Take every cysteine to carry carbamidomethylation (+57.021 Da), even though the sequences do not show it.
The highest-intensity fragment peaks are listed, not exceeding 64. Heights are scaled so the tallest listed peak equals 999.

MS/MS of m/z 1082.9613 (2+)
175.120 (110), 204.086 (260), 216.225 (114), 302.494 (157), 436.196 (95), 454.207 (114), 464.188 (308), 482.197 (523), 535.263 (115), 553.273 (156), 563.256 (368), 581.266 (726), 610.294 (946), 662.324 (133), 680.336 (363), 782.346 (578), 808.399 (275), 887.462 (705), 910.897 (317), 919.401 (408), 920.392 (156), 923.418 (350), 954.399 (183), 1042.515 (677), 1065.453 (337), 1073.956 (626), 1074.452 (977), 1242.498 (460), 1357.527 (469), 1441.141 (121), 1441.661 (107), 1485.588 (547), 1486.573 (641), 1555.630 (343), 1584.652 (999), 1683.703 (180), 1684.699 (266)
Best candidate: EQSHVVQDCYHGDGQSYR, 99%
Modified residues: only the fixed ones
Theoretical neutral mass: 2163.9028 Da
Matched intensity: 79%
From protein: Apolipoprotein(a) (LPA, P08519)
Residues: 20-37
Specificity: one end was not made by the enzyme
Order not fixed by the main ion series: E1-Q2, C9-Y10, G12-D13, Q15-Y17
Matched peaks: 1584.652 [y13]; 1074.452 [precursor-NH3++]; 610.294 [y5]; 581.266 [b5]; 1073.956 [precursor-H2O++]; 782.346 [y7]; 1485.588 [y12]; 482.197 [b4]; 1357.527 [y11]; 1242.498 [y10]; 919.401 [y8]; 563.256 [b5-H2O]; 680.336 [b6]; 923.418 [b8]; 1555.630 [b13]; 1065.453 [b9-H2O]; 910.897 [y15++]; 464.188 [b4-H2O]; 808.399 [b7]; 1684.699 [y14 13C]; 954.399 [y16++]; 1683.703 [y14]; 553.273 [y4]; 662.324 [b6-H2O]; 535.263 [y4-H2O]; 454.207 [a4]; 175.120 [y1]

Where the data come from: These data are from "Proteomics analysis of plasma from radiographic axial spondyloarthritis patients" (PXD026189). Sample: Homo sapiens. Conditions of this sample: material: depleted plasma; treatment: adalimumab; clinical group: axial spondyloarthritis, non-responder. enzyme=trypsin. Analysis was carried out on Q Exactive HF.